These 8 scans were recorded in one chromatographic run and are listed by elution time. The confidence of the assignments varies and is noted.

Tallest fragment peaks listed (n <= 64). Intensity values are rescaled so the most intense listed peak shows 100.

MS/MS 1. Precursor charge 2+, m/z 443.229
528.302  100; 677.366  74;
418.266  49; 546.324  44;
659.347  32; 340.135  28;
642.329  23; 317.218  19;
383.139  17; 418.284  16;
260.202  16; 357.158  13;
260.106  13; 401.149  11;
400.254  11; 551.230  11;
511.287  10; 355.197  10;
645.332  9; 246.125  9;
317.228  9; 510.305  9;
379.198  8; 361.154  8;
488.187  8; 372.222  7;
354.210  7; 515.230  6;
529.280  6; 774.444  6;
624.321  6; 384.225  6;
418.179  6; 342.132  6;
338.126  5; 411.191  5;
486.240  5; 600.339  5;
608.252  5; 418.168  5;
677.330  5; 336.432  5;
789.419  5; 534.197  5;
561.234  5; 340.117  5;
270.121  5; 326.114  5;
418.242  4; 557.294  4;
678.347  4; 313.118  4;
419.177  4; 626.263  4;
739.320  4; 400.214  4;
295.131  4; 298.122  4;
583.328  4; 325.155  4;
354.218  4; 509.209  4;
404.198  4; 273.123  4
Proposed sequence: no reliable match

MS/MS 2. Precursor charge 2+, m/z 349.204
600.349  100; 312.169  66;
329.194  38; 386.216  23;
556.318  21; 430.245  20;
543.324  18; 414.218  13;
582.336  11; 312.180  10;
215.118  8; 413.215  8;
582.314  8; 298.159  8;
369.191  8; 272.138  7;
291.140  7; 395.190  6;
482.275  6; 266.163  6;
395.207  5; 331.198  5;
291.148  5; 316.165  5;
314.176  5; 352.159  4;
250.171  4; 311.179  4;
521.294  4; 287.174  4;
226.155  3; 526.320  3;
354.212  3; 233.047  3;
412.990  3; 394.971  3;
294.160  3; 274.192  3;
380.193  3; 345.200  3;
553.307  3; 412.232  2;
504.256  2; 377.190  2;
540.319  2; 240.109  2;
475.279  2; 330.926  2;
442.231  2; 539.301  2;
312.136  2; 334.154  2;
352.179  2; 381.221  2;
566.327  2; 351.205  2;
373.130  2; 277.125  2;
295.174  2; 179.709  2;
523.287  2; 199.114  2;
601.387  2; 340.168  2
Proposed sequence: no confident match

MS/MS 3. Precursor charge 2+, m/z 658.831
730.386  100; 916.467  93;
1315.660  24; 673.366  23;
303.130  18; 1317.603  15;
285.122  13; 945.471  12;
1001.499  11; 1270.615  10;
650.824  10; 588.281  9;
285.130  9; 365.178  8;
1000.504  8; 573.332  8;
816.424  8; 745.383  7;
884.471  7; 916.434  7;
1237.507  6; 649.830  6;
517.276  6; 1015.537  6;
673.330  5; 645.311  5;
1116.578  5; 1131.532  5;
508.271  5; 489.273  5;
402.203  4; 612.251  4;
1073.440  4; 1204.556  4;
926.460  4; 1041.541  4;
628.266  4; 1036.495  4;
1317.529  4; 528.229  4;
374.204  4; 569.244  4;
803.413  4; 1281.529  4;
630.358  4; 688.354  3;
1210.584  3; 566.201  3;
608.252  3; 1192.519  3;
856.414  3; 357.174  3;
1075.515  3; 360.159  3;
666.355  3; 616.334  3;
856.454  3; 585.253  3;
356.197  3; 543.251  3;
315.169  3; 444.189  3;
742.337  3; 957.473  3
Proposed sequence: unknown

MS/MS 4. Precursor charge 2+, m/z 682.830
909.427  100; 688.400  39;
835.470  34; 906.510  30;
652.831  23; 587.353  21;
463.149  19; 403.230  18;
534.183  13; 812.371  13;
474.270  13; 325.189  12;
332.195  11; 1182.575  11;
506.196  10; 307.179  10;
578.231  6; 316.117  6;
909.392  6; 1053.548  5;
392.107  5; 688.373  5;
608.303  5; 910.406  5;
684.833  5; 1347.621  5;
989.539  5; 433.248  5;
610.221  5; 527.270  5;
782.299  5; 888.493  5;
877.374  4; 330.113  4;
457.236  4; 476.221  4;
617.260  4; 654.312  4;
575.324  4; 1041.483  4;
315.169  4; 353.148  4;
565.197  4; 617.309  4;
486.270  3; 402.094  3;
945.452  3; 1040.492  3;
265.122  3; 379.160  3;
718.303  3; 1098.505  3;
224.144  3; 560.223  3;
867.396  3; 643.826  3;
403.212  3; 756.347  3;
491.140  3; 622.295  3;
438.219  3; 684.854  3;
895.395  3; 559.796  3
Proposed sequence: not identified

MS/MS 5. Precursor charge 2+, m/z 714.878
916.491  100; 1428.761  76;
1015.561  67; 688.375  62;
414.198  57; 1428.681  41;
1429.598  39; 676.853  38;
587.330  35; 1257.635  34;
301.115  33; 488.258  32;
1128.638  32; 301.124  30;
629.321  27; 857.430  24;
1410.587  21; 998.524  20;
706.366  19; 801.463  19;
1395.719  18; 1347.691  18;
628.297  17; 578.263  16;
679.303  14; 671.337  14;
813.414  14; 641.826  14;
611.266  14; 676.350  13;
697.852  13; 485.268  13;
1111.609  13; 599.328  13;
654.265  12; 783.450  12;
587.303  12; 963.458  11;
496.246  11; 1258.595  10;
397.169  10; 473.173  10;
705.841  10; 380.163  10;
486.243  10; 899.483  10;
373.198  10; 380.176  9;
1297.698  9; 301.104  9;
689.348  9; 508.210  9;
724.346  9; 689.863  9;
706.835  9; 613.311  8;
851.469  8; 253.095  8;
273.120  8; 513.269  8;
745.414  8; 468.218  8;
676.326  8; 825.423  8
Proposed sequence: no peptide assigned

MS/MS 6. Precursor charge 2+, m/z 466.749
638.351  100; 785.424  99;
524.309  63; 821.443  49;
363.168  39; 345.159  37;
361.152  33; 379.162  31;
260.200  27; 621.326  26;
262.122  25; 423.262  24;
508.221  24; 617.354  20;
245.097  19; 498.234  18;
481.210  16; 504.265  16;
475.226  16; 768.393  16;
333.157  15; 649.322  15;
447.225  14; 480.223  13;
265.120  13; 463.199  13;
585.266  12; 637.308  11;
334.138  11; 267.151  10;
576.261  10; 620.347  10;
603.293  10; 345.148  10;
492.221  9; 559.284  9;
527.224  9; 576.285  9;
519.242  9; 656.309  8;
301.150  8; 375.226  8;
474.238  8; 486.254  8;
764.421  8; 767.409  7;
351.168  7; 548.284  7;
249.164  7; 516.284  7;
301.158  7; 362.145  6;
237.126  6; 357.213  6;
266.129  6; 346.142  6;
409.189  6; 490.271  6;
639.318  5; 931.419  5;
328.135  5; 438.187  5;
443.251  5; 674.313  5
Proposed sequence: FFNTYLK
How sure: high
Formula: C47H65N9O11; Matched intensity: 50%; Order taken from the database: L6-K7
Peak labels:
260.200 → y2
267.151 → a2
345.159 → internal FNT-H2O
361.152 → internal NTY-H2O
363.168 → internal FNT
379.162 → internal NTY
409.189 → b3
423.262 → y3
492.221 → b4-H2O
524.309 → y4
620.347 → y5-H2O
621.326 → y5-NH3
638.351 → y5
767.409 → y6-H2O
768.393 → y6-NH3
785.424 → y6

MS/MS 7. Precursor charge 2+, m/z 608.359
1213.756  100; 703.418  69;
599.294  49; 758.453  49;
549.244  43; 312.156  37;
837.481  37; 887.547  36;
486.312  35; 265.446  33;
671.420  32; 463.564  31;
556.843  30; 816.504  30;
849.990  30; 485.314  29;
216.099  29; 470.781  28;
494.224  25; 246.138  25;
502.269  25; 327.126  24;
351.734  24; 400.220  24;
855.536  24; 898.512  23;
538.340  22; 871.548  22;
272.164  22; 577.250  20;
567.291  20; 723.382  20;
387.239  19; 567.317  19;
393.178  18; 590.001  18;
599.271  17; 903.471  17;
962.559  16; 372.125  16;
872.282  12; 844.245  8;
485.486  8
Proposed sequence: SQLALFAPGLAK
How sure: moderate
Peak labels:
216.099 → b2
312.156 → b3-NH3
400.220 → b4
485.314 → y5
703.418 → y7
816.504 → y8
887.547 → y9

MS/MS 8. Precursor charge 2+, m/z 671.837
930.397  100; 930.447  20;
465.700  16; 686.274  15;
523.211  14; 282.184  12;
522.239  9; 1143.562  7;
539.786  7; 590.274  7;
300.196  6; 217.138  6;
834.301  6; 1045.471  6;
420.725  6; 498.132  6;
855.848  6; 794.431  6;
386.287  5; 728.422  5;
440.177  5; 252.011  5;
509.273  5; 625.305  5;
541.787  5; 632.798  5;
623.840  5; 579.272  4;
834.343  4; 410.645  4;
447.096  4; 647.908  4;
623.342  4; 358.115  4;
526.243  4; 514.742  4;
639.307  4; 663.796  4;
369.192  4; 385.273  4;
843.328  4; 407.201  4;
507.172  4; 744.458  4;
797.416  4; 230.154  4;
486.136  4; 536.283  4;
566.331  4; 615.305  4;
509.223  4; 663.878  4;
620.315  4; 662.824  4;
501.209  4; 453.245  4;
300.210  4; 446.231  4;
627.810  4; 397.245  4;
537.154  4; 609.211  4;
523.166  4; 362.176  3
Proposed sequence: VTVIPFYMGC(cam)R
How sure: low
Peak labels:
282.184 → b3-H2O
300.196 → b3
465.700 → y7 2+
522.239 → y8 2+
523.211 → y4
662.824 → p-H2O 2+
686.274 → y5
930.397 → y7

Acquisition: The digesting enzyme was trypsin. Analysis was carried out on timsTOF Pro.